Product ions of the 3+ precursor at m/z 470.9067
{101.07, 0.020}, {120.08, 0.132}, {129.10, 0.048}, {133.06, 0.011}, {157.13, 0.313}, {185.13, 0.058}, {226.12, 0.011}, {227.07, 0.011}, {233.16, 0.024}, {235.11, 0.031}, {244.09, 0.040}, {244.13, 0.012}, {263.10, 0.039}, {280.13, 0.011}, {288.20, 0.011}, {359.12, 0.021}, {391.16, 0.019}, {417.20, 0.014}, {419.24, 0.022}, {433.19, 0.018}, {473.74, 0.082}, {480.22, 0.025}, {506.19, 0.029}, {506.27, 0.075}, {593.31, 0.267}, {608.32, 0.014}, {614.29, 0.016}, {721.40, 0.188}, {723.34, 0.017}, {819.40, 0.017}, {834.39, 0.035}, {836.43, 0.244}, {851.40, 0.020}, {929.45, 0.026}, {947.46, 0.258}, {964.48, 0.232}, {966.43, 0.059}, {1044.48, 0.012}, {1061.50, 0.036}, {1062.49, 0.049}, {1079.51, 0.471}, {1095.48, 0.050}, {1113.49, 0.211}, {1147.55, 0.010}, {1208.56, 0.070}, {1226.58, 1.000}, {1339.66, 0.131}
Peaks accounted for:
m/z 288.20: y2
m/z 419.24: y3
m/z 506.27: y4
m/z 593.31: y5
m/z 721.40: y6
m/z 836.43: y7
m/z 964.48: y8
m/z 1079.51: y9
m/z 1226.58: y10
m/z 1339.66: y11
m/z 185.13: b2
m/z 819.40: y7-NH3
m/z 947.46: y8-NH3
m/z 473.74: y8-H2O++
m/z 1061.50: y9-H2O
m/z 1062.49: y9-NH3
m/z 1208.56: y10-H2O
m/z 157.13: a2
m/z 235.11: FD-CO internal
m/z 244.09: DQ internal
m/z 244.13: DK internal
m/z 263.10: FD internal
m/z 359.12: DQD internal
m/z 391.16: FDQ internal
m/z 506.19: FDQD internal
m/z 101.07: immonium Q
m/z 120.08: immonium F
Suggested sequence: ALFDQDKSSMRL (99%)
Chemical formula: C60H99N17O20S
Backbone bonds with an ion: 10 of 11
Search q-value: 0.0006
Protein: Copine-2 (CPNE2, Q96FN4)
Residues: 94-105
Observed mass: 1409.698 Da
Residues the ladder does not order: R11-L12

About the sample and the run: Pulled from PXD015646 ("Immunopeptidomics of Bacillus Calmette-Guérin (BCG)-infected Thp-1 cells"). Conditions of this sample: organism: Homo sapiens infected with Mycobacterium bovis BCG; strain: THP-1; material: macrophage-like cells (PMA-differentiated); treatment: infection with BCG-GFP; extract: HLA class I-bound peptides (W6/32 immunoprecipitation); fraction: pooled even HPLC fractions. The spectra come from peptides that were not subjected to protease digestion. Measured on Orbitrap Fusion Lumos.